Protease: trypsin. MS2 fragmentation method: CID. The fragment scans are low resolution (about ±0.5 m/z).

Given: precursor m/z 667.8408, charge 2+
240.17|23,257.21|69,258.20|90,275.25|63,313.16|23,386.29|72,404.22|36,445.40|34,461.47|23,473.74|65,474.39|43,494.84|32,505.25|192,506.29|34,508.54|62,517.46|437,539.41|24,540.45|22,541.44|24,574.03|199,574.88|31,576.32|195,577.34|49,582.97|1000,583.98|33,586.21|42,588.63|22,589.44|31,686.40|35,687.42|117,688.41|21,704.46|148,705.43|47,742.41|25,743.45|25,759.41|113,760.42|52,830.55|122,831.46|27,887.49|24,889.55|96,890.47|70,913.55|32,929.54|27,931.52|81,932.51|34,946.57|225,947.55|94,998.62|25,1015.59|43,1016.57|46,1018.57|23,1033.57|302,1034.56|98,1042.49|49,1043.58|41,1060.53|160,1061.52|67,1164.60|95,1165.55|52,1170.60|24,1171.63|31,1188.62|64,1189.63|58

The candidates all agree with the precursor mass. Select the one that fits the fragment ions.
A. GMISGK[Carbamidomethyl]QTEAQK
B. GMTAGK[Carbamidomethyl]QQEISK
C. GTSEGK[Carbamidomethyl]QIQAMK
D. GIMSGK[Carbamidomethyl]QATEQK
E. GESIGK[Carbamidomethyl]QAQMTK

Final answer: D, GIMSGK[Carbamidomethyl]QATEQK.

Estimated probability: 0.90
Fragment annotation:
- 257.21: y(2)-H2O
- 258.20: y(2)-NH3
- 275.25: y(2)
- 386.29: y(3)-H2O
- 404.22: y(3)
- 445.40: y(7)++
- 505.25: y(4)
- 506.29: y(4) 13C
- 517.46: y(9)++
- 574.03: y(10)-H2O++
- 576.32: y(5)
- 577.34: y(5) 13C
- 582.97: y(10)++
- 686.40: y(6)-H2O
- 687.42: y(6)-NH3
- 688.41: y(6)-NH3 13C
- 704.46: y(6)
- 705.43: y(6) 13C
- 742.41: b(7)-NH3
- 759.41: b(7)
- 760.42: b(7) 13C
- 830.55: b(8)
- 831.46: b(8) 13C
- 889.55: y(7)
- 890.47: y(7) 13C
- 913.55: b(9)-H2O
- 929.54: y(8)-NH3
- 931.52: b(9)
- 932.51: b(9) 13C
- 946.57: y(8)
- 947.55: y(8) 13C
- 1015.59: y(9)-H2O
- 1016.57: y(9)-NH3
- 1033.57: y(9)
- 1034.56: y(9) 13C
- 1042.49: b(10)-H2O
- 1060.53: b(10)
- 1061.52: b(10) 13C
- 1164.60: y(10)
- 1165.55: y(10) 13C
- 1170.60: b(11)-H2O
- 1171.63: b(11)-NH3
- 1188.62: b(11)
- 1189.63: b(11) 13C